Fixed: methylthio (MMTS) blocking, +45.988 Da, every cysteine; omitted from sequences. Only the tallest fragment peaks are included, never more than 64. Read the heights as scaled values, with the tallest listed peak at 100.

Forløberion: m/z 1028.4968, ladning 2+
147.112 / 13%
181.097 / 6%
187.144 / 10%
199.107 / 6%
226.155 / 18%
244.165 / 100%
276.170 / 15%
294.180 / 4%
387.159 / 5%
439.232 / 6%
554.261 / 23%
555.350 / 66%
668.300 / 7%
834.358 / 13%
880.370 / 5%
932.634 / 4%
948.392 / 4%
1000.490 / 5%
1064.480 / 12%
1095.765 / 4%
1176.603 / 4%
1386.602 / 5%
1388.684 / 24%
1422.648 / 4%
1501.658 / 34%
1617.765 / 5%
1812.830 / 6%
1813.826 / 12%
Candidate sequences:
1) FKYDNPDYETLDPTIPK 99%
PTMs: none; Theoretical neutral mass: 2054.9837 Da; Precursor mass error: -2.3 ppm; Share of listed intensity explained: 85%; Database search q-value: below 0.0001; Protein: Probable transporter AQR1 (AQR1, P53943); Organism: Saccharomyces cerevisiae; Precursor neutral mass: 2054.979 Da; Order not fixed by the main ion series: F1-K2, P6-D7, Y8-L11, P13-I15
Annotation:
147.112 / 13% "y1"
181.097 / 6% "internal PT-18"
187.144 / 10% "?"
199.107 / 6% "internal PT"
226.155 / 18% "y2-18"
244.165 / 100% "y2"
276.170 / 15% "b2"
294.180 / 4% "?"
387.159 / 5% "?"
439.232 / 6% "b3"
554.261 / 23% "b4"
555.350 / 66% "y5"
668.300 / 7% "b5"
834.358 / 13% "?"
880.370 / 5% "b7"
932.634 / 4% "?"
948.392 / 4% "?"
1000.490 / 5% "?"
1064.480 / 12% "?"
1095.765 / 4% "?"
1176.603 / 4% "y10"
1386.602 / 5% "b11"
1388.684 / 24% "y12"
1422.648 / 4% "?"
1501.658 / 34% "b12"
1617.765 / 5% "y14"
1812.830 / 6% "b15"
1813.826 / 12% "b15 M+1"

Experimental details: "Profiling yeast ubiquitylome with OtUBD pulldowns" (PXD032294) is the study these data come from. The sample was prepared from Saccharomyces cerevisiae. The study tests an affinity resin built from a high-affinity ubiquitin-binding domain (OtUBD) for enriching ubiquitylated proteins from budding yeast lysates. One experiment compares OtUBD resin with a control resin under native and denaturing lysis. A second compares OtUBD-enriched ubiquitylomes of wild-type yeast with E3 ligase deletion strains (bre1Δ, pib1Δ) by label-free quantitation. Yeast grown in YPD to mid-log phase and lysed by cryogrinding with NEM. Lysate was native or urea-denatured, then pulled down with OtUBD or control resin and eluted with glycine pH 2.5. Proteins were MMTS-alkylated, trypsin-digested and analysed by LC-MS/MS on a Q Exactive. Experimental condition: material: whole cell lysate, affinity pulldown eluate; medium: YPD; time: mid-exponential phase. Digest: trypsin. The peptides were measured on Q Exactive.